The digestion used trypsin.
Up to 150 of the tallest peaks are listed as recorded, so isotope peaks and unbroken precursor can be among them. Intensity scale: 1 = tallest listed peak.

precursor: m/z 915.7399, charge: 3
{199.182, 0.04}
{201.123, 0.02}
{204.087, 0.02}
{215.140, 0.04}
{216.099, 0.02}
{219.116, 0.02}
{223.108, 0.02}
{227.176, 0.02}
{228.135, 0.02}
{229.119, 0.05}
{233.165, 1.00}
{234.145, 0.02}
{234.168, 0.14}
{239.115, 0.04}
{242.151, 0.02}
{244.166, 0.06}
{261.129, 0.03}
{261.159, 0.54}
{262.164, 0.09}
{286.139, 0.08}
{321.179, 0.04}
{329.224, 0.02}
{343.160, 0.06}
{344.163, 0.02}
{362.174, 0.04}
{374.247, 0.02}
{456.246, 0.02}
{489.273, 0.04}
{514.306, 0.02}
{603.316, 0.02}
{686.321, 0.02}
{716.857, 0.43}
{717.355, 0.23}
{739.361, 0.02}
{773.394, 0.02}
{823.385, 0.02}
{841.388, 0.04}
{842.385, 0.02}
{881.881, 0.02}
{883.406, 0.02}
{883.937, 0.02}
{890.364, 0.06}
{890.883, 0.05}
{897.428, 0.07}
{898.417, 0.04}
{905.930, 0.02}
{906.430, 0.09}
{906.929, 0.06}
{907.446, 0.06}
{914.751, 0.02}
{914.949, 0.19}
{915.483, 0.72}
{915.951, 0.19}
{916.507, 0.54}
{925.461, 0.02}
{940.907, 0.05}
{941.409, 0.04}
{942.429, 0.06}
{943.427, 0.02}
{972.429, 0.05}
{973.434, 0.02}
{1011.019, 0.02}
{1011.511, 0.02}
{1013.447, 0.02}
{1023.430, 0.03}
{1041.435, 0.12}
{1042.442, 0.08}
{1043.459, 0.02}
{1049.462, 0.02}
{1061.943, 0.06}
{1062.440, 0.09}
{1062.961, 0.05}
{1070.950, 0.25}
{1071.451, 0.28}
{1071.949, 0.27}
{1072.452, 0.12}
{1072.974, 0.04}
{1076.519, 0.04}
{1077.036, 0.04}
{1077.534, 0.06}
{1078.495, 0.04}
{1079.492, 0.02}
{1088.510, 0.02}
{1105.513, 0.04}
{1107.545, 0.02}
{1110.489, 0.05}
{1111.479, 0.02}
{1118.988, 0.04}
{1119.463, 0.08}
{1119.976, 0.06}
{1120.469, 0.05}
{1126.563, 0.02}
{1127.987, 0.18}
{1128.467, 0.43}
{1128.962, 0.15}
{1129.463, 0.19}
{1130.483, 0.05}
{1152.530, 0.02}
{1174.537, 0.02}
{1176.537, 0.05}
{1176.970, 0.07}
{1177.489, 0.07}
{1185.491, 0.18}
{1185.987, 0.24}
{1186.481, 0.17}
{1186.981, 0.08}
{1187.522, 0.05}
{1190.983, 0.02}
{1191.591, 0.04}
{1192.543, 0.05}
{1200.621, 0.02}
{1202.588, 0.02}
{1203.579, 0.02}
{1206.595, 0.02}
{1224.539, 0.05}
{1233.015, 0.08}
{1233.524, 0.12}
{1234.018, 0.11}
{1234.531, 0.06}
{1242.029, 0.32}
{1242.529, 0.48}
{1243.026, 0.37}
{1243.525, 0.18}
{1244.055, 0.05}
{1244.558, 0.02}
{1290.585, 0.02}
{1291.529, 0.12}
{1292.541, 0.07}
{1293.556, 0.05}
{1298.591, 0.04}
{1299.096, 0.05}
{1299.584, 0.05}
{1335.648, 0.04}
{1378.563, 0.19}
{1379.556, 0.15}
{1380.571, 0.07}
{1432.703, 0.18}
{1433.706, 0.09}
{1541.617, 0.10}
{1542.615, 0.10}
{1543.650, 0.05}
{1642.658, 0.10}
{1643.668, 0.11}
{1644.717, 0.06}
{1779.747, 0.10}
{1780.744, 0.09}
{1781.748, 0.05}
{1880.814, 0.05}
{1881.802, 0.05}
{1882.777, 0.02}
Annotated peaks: y2 234.145, y3 321.179, y11 1043.459, y12 1130.483, y15 1543.650, y16 1644.717, y18 1882.777, y19^2 1023.430, b2 261.159, b3 374.247, b4 489.273, b5 603.316, b10 1202.588, y4-NH3^2 204.087, y20-H2O^2 1062.961, y22-H2O^2 1177.489, y24-H2O^2 1290.585, b21-H2O^2 1152.530, b24-NH3^2 1291.529, a2 233.165, internal GSA 216.099, internal LDN 343.160, internal PYT-H2O 344.163, internal PYT 362.174, internal LLDN 456.246, a2+i 234.168, b2+i 262.164
Suggested sequence: FLLDNPYTHTYSYSCSGSAITCSSK
Conf.: confident
Molecular formula: C120H177N29O41S2
Calculated mass: 2744.2098 Da
Mass error: -4.3 ppm
Explained intensity: 19%
Cleavages seen: 12 of 24
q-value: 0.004
Protein match: Phospholipase A2 (PLA2G1B, P04054)
Residues: 85-109
Species: Homo sapiens
Precursor neutral mass: 2744.198 Da
Order taken from the database: F1-L2, T8-H9, Y11-Y13, C15-C22, S24-K25